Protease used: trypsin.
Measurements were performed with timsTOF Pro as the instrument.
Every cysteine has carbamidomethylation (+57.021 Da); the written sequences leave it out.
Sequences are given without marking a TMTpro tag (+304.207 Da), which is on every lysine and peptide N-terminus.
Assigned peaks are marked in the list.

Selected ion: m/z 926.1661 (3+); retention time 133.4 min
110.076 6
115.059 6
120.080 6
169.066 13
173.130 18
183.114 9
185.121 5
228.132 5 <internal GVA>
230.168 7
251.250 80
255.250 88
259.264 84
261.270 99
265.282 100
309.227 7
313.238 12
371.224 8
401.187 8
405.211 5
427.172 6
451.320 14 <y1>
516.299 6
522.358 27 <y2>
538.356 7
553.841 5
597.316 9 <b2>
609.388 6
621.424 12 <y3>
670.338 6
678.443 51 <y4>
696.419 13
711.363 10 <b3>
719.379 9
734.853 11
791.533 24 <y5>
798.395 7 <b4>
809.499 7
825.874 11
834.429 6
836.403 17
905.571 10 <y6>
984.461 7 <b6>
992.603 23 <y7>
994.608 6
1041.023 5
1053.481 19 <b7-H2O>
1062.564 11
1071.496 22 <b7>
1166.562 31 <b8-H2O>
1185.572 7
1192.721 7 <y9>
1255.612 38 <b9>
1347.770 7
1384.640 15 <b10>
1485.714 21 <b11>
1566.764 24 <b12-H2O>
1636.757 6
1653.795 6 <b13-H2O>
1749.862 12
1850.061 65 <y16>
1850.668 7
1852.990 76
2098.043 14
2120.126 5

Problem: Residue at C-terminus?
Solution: Lysine (K).

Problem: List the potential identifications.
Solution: YENSEGSLAETVSISNLGVAK, near certain, 99%

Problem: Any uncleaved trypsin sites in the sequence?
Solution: No.

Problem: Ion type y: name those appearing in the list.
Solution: y1, y2, y3, y4, y5, y6, y7, y9 and y16.

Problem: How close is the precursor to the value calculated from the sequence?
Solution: The deviation from the calculated m/z of 926.1669 is -0.8 ppm.